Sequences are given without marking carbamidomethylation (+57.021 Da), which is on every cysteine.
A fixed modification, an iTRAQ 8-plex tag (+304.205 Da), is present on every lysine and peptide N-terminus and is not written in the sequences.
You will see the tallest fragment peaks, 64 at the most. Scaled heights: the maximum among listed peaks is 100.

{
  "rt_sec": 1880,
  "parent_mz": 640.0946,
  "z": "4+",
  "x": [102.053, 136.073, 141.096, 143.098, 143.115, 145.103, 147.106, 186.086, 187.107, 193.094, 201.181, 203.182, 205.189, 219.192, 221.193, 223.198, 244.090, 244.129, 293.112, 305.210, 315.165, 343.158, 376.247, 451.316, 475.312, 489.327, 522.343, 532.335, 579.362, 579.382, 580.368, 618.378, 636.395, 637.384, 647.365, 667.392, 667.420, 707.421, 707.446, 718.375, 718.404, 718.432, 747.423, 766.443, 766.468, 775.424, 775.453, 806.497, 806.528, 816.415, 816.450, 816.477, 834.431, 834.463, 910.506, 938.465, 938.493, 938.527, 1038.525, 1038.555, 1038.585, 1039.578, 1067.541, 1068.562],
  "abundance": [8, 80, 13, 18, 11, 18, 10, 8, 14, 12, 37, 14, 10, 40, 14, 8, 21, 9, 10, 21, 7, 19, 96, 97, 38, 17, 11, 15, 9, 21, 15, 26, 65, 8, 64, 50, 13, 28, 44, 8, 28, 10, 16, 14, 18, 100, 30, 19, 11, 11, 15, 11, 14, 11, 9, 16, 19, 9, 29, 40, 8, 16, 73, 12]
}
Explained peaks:
Imm-Y	136.073
int. AGG	186.086
int. VS	187.107
int. GN[Deamidated]A	244.090
int. VSG	244.129
int. YE	293.112
cleaved tag	305.210
int. VGN[Deamidated]A	343.158
b1	376.247
y1	451.316
b2	475.312
b3	532.335
y3	579.382
y4	636.395
b4	647.365
y5	707.446
b5	718.404
b6	775.424
y6	806.497
b7	938.493
b8	1067.541
Top hit: AVGN[Deamidated]AGYEVGADVSGVVAGGAK
Assignment confidence: 0.99
Other candidates: none
Mods: deamidation on N4 | Mass error: -5.9 ppm | Intensity explained: 55% | Backbone bonds with an ion: 13 of 21 | Protein match: Uncharacterized protein (DS421_19g665770, A0A6B9VBK0) | Organism: Arachis hypogaea

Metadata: The sample was prepared from Arachis hypogaea. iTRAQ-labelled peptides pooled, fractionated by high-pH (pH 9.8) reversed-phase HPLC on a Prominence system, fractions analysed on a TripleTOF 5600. Recorded for this sample: run type: fraction series; material: shell; extract: high-pH reversed-phase peptide fraction; itraq channels: mixed treatment conditions. enzyme=trypsin. Data were collected on TripleTOF 5600.